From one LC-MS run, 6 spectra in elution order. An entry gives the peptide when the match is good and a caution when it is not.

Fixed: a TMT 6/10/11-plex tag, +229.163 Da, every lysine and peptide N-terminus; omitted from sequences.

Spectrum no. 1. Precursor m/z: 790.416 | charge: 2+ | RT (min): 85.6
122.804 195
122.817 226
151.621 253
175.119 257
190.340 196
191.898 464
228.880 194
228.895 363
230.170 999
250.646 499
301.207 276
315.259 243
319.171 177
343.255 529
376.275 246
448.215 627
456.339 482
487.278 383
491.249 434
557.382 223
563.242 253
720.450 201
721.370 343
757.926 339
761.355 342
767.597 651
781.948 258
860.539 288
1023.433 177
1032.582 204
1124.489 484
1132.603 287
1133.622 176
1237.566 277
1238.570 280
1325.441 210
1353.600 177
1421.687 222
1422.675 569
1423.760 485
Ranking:
#1 LITYAPEDEGSR (secure)
Mods: only the fixed ones
Calculated monoisotopic mass: 1578.8092 Da
Backbone bonds with an ion: 8 of 11
Order taken from the database: A5-E7, G10-S11
Peak identities: 175.119 -> y1+; 230.170 -> tag ion; 315.259 -> a1+; 319.171 -> y3+; 343.255 -> b1+; 448.215 -> y4+; 456.339 -> b2+; 557.382 -> b3+; 563.242 -> y5+; 720.450 -> b4+; 1023.433 -> y9+; 1124.489 -> y10+; 1132.603 -> b8+; 1237.566 -> y11+; 1238.570 -> y11+ isotope

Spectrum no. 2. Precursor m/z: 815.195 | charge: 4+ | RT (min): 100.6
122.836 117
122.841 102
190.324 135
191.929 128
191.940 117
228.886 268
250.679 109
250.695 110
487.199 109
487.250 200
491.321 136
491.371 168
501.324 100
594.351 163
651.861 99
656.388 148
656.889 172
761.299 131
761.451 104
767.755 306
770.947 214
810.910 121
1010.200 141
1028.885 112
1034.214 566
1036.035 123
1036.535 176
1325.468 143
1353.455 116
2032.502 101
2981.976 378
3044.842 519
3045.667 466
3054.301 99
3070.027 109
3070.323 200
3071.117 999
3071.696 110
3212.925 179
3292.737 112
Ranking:
#1 GVEVPKQDVEVSDDDVNAELEKR (uncertain)
Peak identities: 594.351 -> y8++; 651.861 -> y9++; 656.388 -> b8++; 656.889 -> b8++ isotope; 761.451 -> b10-H2O++; 1036.035 -> b15++; 1036.535 -> b15++ isotope

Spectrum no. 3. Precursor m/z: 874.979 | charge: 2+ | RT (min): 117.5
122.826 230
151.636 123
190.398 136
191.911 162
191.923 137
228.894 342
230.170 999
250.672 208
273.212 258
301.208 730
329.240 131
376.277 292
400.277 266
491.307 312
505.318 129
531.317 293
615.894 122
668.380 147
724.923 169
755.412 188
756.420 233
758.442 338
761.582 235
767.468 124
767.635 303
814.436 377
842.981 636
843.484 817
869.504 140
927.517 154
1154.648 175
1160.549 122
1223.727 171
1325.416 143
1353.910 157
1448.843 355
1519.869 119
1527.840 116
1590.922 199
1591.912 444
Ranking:
#1 VAMPADIPAM(+15.99)MK (uncertain)
#2 VAMPADIPAMM(+15.99)K (uncertain)
Localization is not certain.
Peak identities for the leading candidate: 230.170 -> tag ion; 329.240 -> b1+; 376.277 -> y1+; 400.277 -> b2+; 531.317 -> b3+; 758.442 -> y5-CH4SO+; 814.436 -> b6+; 842.981 -> prec-CH4SO++; 843.484 -> prec-CH4SO++ isotope; 927.517 -> b7+; 1154.648 -> y9-CH4SO+

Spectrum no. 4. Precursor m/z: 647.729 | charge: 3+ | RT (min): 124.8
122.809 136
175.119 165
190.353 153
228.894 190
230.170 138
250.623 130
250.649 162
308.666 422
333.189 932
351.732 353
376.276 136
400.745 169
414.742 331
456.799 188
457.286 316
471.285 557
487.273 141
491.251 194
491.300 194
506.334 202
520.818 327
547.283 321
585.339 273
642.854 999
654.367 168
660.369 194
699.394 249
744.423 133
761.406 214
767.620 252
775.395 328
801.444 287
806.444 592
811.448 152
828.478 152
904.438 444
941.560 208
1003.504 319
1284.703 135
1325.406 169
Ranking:
#1 KDLPVYLYDK (probable)
Mods: only the fixed ones
Calculated monoisotopic mass: 1940.1591 Da
Backbone bonds with an ion: 6 of 9
Order taken from the database: K1-D2, L3-P4, Y6-L7
Peak identities: 230.170 -> tag ion; 351.732 -> b2++; 376.276 -> y1+; 456.799 -> b4++; 491.300 -> y2+; 506.334 -> b5++; 654.367 -> y3+
Likely interfering peptide: DRDVLIVEDIVDTGR, 3+, precursor 648.69. Ions: 175.119 -> y1+; 333.189 -> y3+; 547.283 -> y5+; 660.369 -> y6+; 775.395 -> y7+; 828.478 -> b5+; 904.438 -> y8+; 941.560 -> b6+; 1003.504 -> y9+; 1284.703 -> b9+

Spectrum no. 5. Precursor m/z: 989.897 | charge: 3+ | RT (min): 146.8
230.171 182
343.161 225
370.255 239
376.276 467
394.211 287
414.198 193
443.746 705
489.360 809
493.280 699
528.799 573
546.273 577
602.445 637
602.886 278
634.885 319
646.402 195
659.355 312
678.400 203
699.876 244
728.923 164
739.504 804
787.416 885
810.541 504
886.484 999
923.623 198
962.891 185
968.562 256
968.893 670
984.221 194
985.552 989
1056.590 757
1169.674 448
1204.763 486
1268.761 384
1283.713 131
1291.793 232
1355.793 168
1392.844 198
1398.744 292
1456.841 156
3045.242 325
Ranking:
#1 SNDIQVVAINDLTSPTM(+15.99)LAHLLK (secure)
Mods: oxidation on M17
Calculated monoisotopic mass: 2966.6516 Da
Backbone bonds with an ion: 18 of 22
Order taken from the database: S1-D3, P15-M17
Peak identities: 230.171 -> tag ion; 343.161 -> NDI internal; 370.255 -> y4++; 376.276 -> y1+; 414.198 -> AIND internal; 489.360 -> y2+; 546.273 -> b3+; 602.445 -> y3+; 602.886 -> y9-CH4SO++; 634.885 -> y9++; 646.402 -> y10-CH4SO++; 659.355 -> b4+; 678.400 -> y10++; 728.923 -> y11++; 739.504 -> y4+; 787.416 -> b5+; 810.541 -> y5+; 886.484 -> b6+; 923.623 -> y6+; 968.562 -> prec-CH4SO+++; 968.893 -> prec-CH4SO+++ isotope; 984.221 -> prec-NH3+++; 985.552 -> b7+; 1056.590 -> b8+; 1169.674 -> b9+; 1204.763 -> y9-CH4SO+; 1268.761 -> y9+; 1283.713 -> b10+; 1291.793 -> y10-CH4SO+; 1355.793 -> y10+; 1392.844 -> y11-CH4SO+; 1398.744 -> b11+; 1456.841 -> y11+

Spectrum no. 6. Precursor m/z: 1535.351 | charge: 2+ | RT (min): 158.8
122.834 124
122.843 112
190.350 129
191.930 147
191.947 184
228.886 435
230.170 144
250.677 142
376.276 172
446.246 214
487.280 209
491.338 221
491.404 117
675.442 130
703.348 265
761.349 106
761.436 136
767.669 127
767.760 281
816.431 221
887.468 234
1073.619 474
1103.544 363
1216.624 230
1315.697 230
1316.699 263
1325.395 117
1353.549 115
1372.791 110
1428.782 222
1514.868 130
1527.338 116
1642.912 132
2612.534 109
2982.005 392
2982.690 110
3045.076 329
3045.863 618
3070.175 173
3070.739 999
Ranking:
#1 TDAGEIATDLVIQAAGIQPATEWLK (probable)
Mods: only the fixed ones
Calculated monoisotopic mass: 3068.6800 Da
Backbone bonds with an ion: 11 of 24
Order taken from the database: T1-D2, A3-E5, T8-D9, Q13-Q18, P19-E22, W23-L24
Peak identities: 230.170 -> tag ion; 376.276 -> y1+; 446.246 -> b2+; 675.442 -> y3+; 703.348 -> b5+; 816.431 -> b6+; 887.468 -> b7+; 1073.619 -> y7+; 1103.544 -> b9+; 1216.624 -> b10+; 1315.697 -> b11+; 1316.699 -> b11+ isotope; 1428.782 -> b12+

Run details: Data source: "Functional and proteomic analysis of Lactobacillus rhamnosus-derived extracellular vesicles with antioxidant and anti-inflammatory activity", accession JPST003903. The origin of the sample is Lacticaseibacillus rhamnosus. Conditions of this sample: strain: BS-Pro-8 (KCTC 15876BP); material: bacterial vesicles (extracellular vesicles and cell-derived vesicles, pooled); method: TMT 6-plex, nano-LC C18, Orbitrap Exploris 480; tmt channels: extracellular vesicles and cell-derived vesicles. Proteolysis was carried out with trypsin. Precursor fragmentation: HCD.